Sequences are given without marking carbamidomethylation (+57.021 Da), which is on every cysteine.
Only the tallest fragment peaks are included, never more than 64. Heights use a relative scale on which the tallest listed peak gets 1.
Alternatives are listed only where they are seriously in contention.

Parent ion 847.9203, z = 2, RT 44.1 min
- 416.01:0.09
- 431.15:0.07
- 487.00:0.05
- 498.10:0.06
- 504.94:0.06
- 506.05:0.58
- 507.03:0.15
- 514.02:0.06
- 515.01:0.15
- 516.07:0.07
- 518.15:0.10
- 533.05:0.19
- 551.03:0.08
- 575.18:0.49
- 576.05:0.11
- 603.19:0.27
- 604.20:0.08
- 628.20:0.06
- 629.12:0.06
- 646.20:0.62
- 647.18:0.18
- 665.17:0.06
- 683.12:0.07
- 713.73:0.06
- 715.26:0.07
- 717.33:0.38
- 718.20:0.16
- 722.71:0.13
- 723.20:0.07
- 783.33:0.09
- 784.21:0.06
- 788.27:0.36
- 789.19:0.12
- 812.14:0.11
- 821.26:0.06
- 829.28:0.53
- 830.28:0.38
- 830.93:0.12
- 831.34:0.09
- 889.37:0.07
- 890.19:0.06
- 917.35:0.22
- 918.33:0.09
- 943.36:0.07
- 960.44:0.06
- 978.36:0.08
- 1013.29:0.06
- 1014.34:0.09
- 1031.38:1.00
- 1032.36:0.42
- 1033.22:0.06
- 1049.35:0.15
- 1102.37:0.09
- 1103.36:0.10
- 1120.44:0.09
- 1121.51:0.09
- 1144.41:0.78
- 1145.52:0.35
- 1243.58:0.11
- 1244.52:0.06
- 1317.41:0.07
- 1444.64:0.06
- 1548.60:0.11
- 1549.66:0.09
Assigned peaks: 431.15 y4, 518.15 y5 +S, 575.18 y6 +G, 646.20 y7 +A, 717.33 y8 +A, 788.27 y9 +A, 917.35 y10 +E, 1031.38 y11 +N, 1144.41 y12 +I, 1243.58 y13 +V, 1444.64 y16 +GGS, 722.71 y16^2+, 551.03 b6, 978.36 b10, 1049.35 b11 +A, 1120.44 b12 +A, 1548.60 b17, 628.20 y7-H2O, 1013.29 y11-H2O, 1014.34 y11-NH3, 713.73 y16-H2O^2+, 533.05 b6-H2O, 889.37 b9-H2O, 960.44 b10-H2O, 1102.37 b12-H2O, 1103.36 b12-NH3, 1317.41 b15-H2O, 576.05 y6 isotope, 647.18 y7 isotope, 718.20 y8 isotope, 789.19 y9 isotope, 918.33 y10 isotope, 1032.36 y11 isotope, 1145.52 y12 isotope, 1244.52 y13 isotope, 1549.66 b17 isotope
Putative peptide: SYGGSVINEAAAGSANVK
Reliability: confident
Also possible: none
Monoisotopic mass: 1693.8271 Da; Mass error: -0.6 ppm; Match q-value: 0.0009; Source protein: Alpha/beta hydrolase (HLI17_03105, A0A7Y2R0Y9); Location: 88-105; Precursor neutral mass: 1693.826 Da; Cleavage: one end was not made by the enzyme

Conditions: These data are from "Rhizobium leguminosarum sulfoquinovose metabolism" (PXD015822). Sample source (organism): Rhizobium cf. leguminosarum. Sample conditions: material: whole cell lysate; treatment: sulfoquinovose. Protease: trypsin. Note that the data were acquired on LTQ Orbitrap Elite with CID fragmentation. The fragment scans are low resolution (about ±0.5 m/z).